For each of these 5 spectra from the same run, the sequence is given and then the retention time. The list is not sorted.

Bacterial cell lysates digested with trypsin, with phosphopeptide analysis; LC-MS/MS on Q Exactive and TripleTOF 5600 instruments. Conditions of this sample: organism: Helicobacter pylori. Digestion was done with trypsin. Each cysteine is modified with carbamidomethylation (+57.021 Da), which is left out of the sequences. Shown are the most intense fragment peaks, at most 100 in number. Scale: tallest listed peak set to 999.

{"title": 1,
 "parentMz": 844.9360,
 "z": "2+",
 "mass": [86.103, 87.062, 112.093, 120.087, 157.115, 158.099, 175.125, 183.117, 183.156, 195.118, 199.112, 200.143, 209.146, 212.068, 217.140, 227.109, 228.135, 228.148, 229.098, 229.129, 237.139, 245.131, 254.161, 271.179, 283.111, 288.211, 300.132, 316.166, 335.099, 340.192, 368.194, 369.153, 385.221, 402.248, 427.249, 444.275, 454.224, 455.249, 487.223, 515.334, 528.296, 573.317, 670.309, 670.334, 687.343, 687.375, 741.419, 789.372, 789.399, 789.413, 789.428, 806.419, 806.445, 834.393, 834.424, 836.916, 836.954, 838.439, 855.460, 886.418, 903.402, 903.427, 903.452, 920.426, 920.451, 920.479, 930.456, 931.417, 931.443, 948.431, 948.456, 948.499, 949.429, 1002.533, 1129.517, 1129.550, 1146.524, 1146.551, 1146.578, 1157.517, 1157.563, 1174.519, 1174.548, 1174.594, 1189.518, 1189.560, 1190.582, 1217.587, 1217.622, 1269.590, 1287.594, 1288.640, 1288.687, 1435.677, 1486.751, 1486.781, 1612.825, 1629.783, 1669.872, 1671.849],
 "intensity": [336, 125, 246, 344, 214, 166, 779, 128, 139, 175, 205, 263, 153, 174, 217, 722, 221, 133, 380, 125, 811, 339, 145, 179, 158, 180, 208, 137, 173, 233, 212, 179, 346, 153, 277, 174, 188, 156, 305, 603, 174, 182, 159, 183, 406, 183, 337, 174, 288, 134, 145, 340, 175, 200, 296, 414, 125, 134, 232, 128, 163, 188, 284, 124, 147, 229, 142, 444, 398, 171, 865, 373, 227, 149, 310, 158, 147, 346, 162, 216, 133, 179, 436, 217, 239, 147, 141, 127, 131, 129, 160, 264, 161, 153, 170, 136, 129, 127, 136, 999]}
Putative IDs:
* RPFATNFNPEINLR (almost certain)
Identified fragments:
175.125: y1
237.139: b2-NH3
254.161: b2
271.179: y2-NH3
288.211: y2
316.166: int. PFA
385.221: y3-NH3
402.248: y3
454.224: int. NPEI
455.249: b4-NH3
515.334: y4
573.317: b5
670.334: b6-NH3
687.343: b6
741.419: y6
806.419: a7
834.424: b7
838.439: y7-NH3
855.460: y7
920.479: a8
930.456: b8-H2O
931.443: b8-NH3
948.456: b8
1002.533: y8
1146.578: a10
1157.517: b10-NH3
1174.548: b10
1217.622: y10
1269.590: b11-H2O
1288.687: y11
1435.677: y12
RT: 70.4 min

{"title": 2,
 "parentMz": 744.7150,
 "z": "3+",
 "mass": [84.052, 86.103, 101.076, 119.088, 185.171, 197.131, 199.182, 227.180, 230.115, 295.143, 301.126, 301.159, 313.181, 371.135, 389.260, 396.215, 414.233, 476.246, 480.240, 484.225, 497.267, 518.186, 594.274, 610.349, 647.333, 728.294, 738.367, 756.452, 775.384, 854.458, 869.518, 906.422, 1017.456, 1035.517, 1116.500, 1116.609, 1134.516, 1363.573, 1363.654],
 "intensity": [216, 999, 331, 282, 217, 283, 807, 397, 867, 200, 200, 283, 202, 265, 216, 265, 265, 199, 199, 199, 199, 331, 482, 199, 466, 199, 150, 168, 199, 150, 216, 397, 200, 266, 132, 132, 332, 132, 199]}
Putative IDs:
* IITQTAQLTQVEMQEENKK (almost certain)
Identified fragments:
199.182: a2
227.180: b2
389.260: y3
414.233: int. TAQL
610.349: b6-H2O
647.333: y5
756.452: b7
775.384: y6
869.518: b8
906.422: y7
1017.456: y8-H2O
1035.517: y8
1116.500: y9-H2O
1134.516: y9
1363.654: y11
RT: 16.4 min

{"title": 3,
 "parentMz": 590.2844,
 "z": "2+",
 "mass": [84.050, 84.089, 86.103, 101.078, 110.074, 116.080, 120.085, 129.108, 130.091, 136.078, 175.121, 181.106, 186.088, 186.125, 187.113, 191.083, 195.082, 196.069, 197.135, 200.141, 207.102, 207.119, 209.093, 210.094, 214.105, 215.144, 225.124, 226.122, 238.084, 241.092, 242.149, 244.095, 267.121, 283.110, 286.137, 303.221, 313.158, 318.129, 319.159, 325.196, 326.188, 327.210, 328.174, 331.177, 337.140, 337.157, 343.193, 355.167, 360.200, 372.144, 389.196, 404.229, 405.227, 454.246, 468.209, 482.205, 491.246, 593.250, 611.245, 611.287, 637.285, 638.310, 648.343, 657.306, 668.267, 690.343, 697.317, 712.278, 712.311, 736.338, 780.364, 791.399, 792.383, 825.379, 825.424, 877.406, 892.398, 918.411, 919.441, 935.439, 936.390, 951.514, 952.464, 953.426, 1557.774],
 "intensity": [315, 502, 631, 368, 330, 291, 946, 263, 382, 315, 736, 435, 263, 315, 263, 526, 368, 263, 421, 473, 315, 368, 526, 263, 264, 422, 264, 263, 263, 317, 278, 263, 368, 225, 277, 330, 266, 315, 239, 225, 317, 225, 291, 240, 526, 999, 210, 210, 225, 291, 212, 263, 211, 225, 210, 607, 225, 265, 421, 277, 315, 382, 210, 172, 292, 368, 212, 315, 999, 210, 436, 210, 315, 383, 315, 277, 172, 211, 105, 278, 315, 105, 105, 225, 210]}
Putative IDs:
* EPQLTEFCR (almost certain)
Identified fragments:
175.121: y1
209.093: b2-H2O
318.129: y2-NH3
337.157: b3-H2O
343.193: int. QLT
355.167: b3
468.209: y7-H2O++
482.205: y3
491.246: int. LTEF
593.250: y4-H2O
611.245: y4
712.311: y5
825.379: y6
935.439: y7-H2O
936.390: y7-NH3
953.426: y7
RT: 0.3 min

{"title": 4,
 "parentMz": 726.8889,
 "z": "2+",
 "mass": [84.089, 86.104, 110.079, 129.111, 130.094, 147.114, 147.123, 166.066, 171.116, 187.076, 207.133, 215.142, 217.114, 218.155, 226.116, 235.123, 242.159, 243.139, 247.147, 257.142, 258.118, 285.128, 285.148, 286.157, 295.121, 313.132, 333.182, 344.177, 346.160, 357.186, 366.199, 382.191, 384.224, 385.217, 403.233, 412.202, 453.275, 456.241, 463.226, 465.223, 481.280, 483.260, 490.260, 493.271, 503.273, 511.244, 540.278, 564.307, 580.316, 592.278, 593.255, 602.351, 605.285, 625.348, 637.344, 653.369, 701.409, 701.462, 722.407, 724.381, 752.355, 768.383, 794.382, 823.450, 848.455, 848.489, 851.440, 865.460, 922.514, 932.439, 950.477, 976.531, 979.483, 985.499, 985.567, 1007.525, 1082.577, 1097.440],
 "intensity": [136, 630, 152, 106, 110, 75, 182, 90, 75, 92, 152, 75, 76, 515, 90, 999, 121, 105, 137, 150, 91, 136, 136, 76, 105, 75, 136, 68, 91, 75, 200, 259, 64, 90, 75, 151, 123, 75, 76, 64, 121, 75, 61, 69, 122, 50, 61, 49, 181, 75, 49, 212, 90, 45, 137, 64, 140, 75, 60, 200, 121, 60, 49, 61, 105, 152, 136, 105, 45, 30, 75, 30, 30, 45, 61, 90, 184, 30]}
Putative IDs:
* GALEPHFVVGIDAK (almost certain)
Identified fragments:
147.114: y1
218.155: y2
242.159: b3
333.182: y3
382.191: int. PHF
403.233: int. FVVG
493.271: y9++
503.273: y5
580.316: int. PHFVV
602.351: y6
605.285: b6
637.344: int. PHFVVG
701.409: y7
724.381: a7
752.355: b7
823.450: a8
848.489: y8
851.440: b8
922.514: a9
950.477: b9
985.567: y9
1007.525: b10
1082.577: y10
RT: 53.5 min

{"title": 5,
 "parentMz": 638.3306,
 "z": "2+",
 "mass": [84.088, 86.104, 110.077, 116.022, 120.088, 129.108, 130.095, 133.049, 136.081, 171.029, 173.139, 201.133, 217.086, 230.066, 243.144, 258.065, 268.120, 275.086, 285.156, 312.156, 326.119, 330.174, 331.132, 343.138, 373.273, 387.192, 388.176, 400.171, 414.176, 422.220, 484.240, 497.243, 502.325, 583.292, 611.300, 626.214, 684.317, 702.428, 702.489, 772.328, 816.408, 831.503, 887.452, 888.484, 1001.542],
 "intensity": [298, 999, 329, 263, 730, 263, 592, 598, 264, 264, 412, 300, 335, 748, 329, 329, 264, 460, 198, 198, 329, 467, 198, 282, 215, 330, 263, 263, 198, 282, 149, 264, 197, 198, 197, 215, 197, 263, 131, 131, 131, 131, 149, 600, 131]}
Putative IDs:
* CNLGESLELLK (almost certain)
Identified fragments:
275.086: b2
373.273: y3
388.176: b3
502.325: y4
702.428: y6
831.503: y7
888.484: y8
RT: 102.6 min